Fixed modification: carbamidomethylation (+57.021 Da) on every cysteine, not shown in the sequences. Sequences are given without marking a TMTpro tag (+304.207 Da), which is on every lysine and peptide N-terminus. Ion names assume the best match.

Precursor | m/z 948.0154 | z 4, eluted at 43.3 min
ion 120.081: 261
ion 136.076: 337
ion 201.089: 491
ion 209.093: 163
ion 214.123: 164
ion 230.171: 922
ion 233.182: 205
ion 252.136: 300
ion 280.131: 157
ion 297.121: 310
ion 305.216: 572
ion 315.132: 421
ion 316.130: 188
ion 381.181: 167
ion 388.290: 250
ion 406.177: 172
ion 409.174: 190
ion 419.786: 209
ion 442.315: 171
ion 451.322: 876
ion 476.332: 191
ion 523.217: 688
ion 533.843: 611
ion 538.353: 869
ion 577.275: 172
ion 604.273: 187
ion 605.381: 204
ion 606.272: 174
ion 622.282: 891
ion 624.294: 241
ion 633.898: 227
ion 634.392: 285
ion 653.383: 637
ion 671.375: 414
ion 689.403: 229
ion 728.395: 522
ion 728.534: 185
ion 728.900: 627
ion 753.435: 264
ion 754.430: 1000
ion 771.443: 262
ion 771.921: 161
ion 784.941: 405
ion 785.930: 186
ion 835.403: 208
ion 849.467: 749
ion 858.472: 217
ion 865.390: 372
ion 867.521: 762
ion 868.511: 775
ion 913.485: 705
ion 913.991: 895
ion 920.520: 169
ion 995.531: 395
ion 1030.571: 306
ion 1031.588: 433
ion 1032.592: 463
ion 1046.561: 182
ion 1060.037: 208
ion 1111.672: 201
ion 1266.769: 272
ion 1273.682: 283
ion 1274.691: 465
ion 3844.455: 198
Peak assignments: 451.322 [y1 +K] | 442.315 [y2 2+ +K] | 605.381 [y6 2+] | 1266.769 [y7 +G] | 633.898 [y7 2+] | 1046.561 [y13 2+] | 419.786 [b2 2+ +TK] | 476.332 [b3 2+ +I] | 533.843 [b4 2+ +D] | 671.375 [b6 2+ +CD] | 728.395 [b7 2+ +N] | 784.941 [b8 2+ +L] | 849.467 [b9 2+ +E] | 913.485 [b10 2+ +Q] | 689.403 [y8-NH3 2+] | 753.435 [y9-NH3 2+] | 1060.037 [b12-NH3 2+] | 120.081 [Imm-F] | 136.076 [Imm-Y] | 305.216 [whole tag] | 728.900 [b7 2+ 13C] | 913.991 [b10 2+ 13C]
Assignment: TKIDCDNLEQYFMQQGGGPDKK
Estimated probability: 99%
Alternatives: nothing close
Chemical formula: C141[13C]28H270N34[15N]8O50S2; Bond coverage: 12 of 21; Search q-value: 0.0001; From protein: ATP-dependent RNA helicase DDX1 (Ddx1, Q91VR5); Species: Mus musculus; Precursor neutral mass: 3788.032 Da; Residues the ladder does not order: T1-K2, C5-D6, Y11-Q15, G17-D20

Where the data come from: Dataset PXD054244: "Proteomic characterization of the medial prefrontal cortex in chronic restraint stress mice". Sample species: Mus musculus. Conditions of this sample: material: medial prefrontal cortex. Digested with trypsin. Instrument of acquisition: Orbitrap Fusion Lumos.